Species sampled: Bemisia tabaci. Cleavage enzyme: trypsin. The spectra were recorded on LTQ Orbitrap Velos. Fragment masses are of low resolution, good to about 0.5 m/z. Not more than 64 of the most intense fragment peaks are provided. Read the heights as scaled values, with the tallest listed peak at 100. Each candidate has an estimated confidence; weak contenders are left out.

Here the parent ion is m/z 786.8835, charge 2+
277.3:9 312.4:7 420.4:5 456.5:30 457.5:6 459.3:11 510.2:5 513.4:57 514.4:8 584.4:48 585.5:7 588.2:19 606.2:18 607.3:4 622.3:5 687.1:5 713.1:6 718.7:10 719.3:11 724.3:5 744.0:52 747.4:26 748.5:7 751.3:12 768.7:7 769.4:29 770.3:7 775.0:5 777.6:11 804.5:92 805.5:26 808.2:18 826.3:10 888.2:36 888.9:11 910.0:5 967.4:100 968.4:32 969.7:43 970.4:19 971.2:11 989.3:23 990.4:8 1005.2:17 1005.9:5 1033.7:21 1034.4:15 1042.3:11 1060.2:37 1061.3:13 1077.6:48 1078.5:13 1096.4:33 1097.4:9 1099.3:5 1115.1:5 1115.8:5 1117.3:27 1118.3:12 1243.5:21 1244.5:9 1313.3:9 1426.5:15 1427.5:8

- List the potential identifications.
  EAEFEYGYAGPVIK
Match probability: 0.99

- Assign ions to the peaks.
  967.4 is y9 | 804.5 is y8 | 513.4 is y5 | 584.4 is y6 | 1060.2 is b9 | 1096.4 is y10 | 968.4 is y9 13C | 456.5 is y4 | 769.4 is b6 | 1117.3 is b10 | 747.4 is y7 | 805.5 is y8 13C | 989.3 is b8 | 1243.5 is y11 | 588.2 is b5-18 | 808.2 is b7-18 | 606.2 is b5 | 1426.5 is b13 | 1061.3 is b9 13C | 1118.3 is b10 13C | 751.3 is b6-18 | 459.3 is b4-18 | 777.6 is precursor-18^2 | 1042.3 is b9-18 | 826.3 is b7 | 1097.4 is y10 13C | 1244.5 is y11 13C | 1427.5 is b13 13C | 514.4 is y5 13C | 990.4 is b8 13C | 585.5 is y6 13C | 770.3 is b6 13C | 748.5 is y7 13C | 457.5 is y4 13C | 1099.3 is b10-18 | 687.1 is y12^2 | 622.3 is y11^2 | 607.3 is b5 13C

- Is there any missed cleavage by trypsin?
  The peptide contains none.

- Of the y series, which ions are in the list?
  y4, y5, y6, y7, y8, y9, y10, y11 and y12.

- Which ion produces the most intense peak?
  The m/z 967.4 peak is y9, meaning the last 9 residues (YGYAGPVIK), charge 1+.

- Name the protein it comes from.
  Peptidase C1A papain C-terminal domain-containing protein (BEMITA_LOCUS10117, A0A9P0G5K5), residues 339 to 352.